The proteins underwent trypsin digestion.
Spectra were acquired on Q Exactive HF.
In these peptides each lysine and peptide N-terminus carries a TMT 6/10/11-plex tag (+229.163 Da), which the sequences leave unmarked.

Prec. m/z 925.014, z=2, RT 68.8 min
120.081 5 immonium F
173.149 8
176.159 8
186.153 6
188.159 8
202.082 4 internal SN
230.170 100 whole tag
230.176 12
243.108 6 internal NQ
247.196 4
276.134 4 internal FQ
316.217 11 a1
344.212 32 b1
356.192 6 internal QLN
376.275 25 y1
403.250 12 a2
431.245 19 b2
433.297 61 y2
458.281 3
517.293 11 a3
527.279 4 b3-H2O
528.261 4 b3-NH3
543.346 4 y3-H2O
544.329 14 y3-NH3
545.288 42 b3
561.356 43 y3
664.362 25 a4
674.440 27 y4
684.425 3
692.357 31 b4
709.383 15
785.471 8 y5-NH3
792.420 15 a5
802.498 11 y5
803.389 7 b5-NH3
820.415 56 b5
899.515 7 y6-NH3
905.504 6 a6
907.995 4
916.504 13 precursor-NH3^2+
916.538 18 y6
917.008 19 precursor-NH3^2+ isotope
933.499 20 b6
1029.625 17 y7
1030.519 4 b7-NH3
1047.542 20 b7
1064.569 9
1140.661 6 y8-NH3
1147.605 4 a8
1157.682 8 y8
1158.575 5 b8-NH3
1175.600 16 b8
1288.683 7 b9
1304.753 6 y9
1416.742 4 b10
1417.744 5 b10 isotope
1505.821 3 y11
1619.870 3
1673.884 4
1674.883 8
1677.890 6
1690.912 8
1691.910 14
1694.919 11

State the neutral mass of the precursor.
Subtract 1.00728 from the m/z and multiply the result by 2: 1848.013 Da.

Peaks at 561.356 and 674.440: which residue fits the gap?
Spacing 113.084 -> leucine or isoleucine (L/I), residue mass 113.084.

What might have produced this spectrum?
NSNFQLNQLQGK
P(correct): 0.99

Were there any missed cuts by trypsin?
Missed sites: 0.